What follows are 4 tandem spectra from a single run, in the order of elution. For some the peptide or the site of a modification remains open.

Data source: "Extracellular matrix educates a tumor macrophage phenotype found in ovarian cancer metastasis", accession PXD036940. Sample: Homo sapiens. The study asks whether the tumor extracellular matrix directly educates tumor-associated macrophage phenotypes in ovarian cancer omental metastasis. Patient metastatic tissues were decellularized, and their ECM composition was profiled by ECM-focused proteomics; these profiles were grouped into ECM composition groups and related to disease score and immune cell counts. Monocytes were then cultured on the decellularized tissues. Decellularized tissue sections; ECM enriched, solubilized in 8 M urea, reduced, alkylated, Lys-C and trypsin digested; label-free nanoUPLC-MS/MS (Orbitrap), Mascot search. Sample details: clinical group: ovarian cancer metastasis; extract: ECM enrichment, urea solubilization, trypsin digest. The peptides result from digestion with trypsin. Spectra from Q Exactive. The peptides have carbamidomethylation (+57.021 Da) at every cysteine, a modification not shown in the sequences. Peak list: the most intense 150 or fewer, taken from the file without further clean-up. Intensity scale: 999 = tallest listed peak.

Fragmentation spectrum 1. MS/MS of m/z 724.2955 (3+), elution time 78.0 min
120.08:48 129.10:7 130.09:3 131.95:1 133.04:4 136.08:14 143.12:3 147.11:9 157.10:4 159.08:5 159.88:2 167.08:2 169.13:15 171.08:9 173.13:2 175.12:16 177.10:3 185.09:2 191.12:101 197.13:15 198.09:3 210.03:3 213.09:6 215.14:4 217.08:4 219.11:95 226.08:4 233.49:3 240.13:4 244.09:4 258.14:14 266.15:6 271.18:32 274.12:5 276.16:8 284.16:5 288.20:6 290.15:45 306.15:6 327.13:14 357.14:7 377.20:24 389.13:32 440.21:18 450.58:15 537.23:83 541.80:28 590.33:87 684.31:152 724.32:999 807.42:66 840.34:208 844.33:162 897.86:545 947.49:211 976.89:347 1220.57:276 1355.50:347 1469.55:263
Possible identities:
  AFASPVENPDNYCFCTEK and a sodium ion in place of a proton (+21.982 Da), position not fixed by the fragments 90%
Source protein: Platelet glycoprotein 4 (CD36, P16671)
Observed mass: 2169.865 Da
Peaks accounted for: 147.11 -> y1+; 276.16 -> y2+; 377.20 -> y3+; 537.23 -> y4+; 684.31 -> y5+; 844.33 -> y6+; 1355.50 -> y10+; 1469.55 -> y11+; 897.86 -> y14++; 976.89 -> y16++; 219.11 -> b2+; 290.15 -> b3+; 129.10 -> y1-H2O+; 130.09 -> y1-NH3+; 258.14 -> y2-H2O+; 191.12 -> a2+; 157.10 -> internal-SP-CO; 159.08 -> internal-AS; 167.08 -> internal-SP-H2O; 169.13 -> internal-PV-CO; 185.09 -> internal-SP; 197.13 -> internal-PV; 226.08 -> internal-EN-H2O; 244.09 -> internal-EN; 266.15 -> internal-SPV-H2O; 284.16 -> internal-SPV; 440.21 -> internal-PVEN; 120.08 -> F immonium; 133.04 -> C(cam) immonium; 136.08 -> Y immonium

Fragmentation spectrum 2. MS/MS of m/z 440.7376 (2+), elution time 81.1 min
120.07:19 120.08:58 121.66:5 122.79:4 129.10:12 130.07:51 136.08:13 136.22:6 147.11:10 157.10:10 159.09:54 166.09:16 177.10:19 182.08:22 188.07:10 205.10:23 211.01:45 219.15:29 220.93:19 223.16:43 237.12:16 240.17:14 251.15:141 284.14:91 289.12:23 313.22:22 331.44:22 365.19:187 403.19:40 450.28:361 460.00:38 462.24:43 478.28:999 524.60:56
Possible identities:
  HLGGIPWT 85%
Source protein: Cytochrome b-c1 complex subunit 1, mitochondrial (UQCRC1, P31930)
Observed mass: 879.461 Da
Stretches of unproven order: H1-L2, P6-W7
Peaks accounted for: 120.07 -> y1+; 403.19 -> y3+; 251.15 -> b2+; 365.19 -> b4+; 478.28 -> b5+; 223.16 -> a2+; 450.28 -> a5+; 284.14 -> internal-PW; 159.09 -> W immonium

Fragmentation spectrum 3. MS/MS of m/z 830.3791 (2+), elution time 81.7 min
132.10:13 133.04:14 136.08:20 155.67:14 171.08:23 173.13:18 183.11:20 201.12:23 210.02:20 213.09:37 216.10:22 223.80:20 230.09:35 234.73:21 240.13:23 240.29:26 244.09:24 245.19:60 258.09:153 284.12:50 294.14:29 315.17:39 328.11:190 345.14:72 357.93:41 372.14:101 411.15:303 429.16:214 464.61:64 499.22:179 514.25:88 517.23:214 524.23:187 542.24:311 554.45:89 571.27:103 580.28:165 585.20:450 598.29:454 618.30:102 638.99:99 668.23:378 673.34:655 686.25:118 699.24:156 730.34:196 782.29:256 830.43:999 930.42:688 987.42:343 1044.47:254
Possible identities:
  ATENTVNPCPDDTLI 90%
Source protein: Long-chain-fatty-acid--CoA ligase 1 (ACSL1, P33121)
Observed mass: 1658.744 Da
Stretches of unproven order: A1-T5, P8-C9, P10-T13
Peaks accounted for: 132.10 -> y1+; 245.19 -> y2+; 673.34 -> y6+; 930.42 -> y8+; 1044.47 -> y9+; 517.23 -> b5+; 730.34 -> b7+; 987.42 -> b9+; 284.12 -> b3-H2O+; 499.22 -> b5-H2O+; 598.29 -> b6-H2O+; 173.13 -> internal-TV-CO; 183.11 -> internal-TV-H2O; 201.12 -> internal-TV; 213.09 -> internal-PD; 216.10 -> internal-NT; 230.09 -> internal-PC-CO; 244.09 -> internal-EN; 258.09 -> internal-PC; 315.17 -> internal-NTV; 328.11 -> internal-PDD; 345.14 -> internal-TEN; 372.14 -> internal-NPC; 429.16 -> internal-PDDT; 542.24 -> internal-PDDTL; 585.20 -> internal-PCPDD; 686.25 -> internal-PCPDDT; 133.04 -> C(cam) immonium

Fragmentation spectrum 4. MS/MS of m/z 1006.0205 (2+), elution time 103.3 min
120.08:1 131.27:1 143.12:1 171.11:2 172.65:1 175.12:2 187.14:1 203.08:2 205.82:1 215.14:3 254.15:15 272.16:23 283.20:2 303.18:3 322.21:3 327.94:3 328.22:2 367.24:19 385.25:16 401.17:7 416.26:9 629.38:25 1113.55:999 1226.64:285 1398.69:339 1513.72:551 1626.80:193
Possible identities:
  GLTLLDGDLPEQ[Deamidated]ENVLQR 75%
  GLTLLDGDLPEQEN[Deamidated]VLQR 5%
These differ only in where the modification sits.
Observed mass: 2010.026 Da
Peaks accounted for (top candidate): 175.12 -> y1+; 303.18 -> y2+; 416.26 -> y3+; 629.38 -> y5+; 1113.55 -> y9+; 1226.64 -> y10+; 1398.69 -> y12+; 1513.72 -> y13+; 1626.80 -> y14+; 171.11 -> b2+; 272.16 -> b3+; 385.25 -> b4+; 254.15 -> b3-H2O+; 367.24 -> b4-H2O+; 143.12 -> a2+; 187.14 -> internal-LT-CO; 215.14 -> internal-LT; 328.22 -> internal-LTL; 401.17 -> internal-LDGD